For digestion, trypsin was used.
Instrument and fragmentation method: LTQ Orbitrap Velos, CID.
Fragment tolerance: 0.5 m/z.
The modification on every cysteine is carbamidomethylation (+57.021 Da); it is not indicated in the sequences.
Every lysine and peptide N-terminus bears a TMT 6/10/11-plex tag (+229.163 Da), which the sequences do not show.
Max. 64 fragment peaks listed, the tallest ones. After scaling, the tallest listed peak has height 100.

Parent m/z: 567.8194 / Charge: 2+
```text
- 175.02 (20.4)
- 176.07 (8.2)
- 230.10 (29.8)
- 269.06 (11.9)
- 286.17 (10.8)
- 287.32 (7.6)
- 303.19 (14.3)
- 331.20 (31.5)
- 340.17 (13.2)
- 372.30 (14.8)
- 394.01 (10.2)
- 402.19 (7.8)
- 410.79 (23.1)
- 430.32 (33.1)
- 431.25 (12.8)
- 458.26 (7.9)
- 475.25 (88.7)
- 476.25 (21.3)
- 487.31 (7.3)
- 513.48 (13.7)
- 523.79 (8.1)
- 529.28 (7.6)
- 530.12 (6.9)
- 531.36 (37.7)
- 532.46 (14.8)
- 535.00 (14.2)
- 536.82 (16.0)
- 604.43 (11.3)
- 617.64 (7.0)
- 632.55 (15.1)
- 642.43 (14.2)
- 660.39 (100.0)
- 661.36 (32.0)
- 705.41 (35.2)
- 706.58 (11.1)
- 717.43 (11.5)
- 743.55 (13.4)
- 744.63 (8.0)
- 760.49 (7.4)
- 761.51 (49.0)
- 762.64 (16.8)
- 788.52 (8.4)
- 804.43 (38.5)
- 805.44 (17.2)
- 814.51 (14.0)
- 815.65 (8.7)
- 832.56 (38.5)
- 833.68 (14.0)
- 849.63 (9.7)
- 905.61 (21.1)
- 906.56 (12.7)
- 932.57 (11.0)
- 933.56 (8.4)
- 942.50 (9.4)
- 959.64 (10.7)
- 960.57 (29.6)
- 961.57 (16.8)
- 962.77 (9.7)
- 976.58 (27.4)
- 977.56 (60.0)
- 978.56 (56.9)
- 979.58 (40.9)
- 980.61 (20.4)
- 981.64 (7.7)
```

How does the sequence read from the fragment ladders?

The neutral mass calculated from the precursor m/z 567.8194 and charge 2+ is 1133.624 Da.

Start at 19.018 (water plus a proton) and follow the y series from the C-terminus:
y1 175.02: +156.00 = R
y2 303.19: +128.17 = Q
y4 475.25: +172.06 = a gap, perhaps A + T, or D + G
y5 604.43: +129.18 = E
y6 705.41: +100.98 = T
y7 804.43: +99.02 = V
Mass difference, last y ion to MH+: 330.20 = T with the terminal +229.16

The b-ion series, read from the N-terminus, with a start of 1.007 (one proton):
b1 331.20: +330.19 = T with the terminal +229.16
b2 430.32: +99.12 = V
b3 531.36: +101.04 = T
b4 660.39: +129.03 = E
b5 761.51: +101.12 = T
b6 832.56: +71.05 = A
b7 960.57: +128.01 = Q
From the last b ion to the whole peptide (MH+ - H2O): 156.05 = R

Match = TVTETAQR, mass (calc.) = 1133.624 Da.

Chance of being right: 99%
Ion assignments: 175.02 [y_1], 286.17 [y_2-17], 303.19 [y_2], 331.20 [b_1], 402.19 [a_2], 430.32 [b_2], 431.25 [b_2 M+1], 458.26 [y_4-17], 475.25 [y_4], 476.25 [y_4 M+1], 531.36 [b_3], 532.46 [b_3 M+1], 604.43 [y_5], 642.43 [b_4-18], 660.39 [b_4], 661.36 [b_4 M+1], 705.41 [y_6], 706.58 [y_6 M+1], 761.51 [b_5], 762.64 [b_5 M+1], 804.43 [y_7], 805.44 [y_7 M+1], 814.51 [b_6-18], 815.65 [b_6-18 M+1], 832.56 [b_6], 833.68 [b_6 M+1], 932.57 [a_7], 942.50 [b_7-18], 960.57 [b_7], 961.57 [b_7 M+1]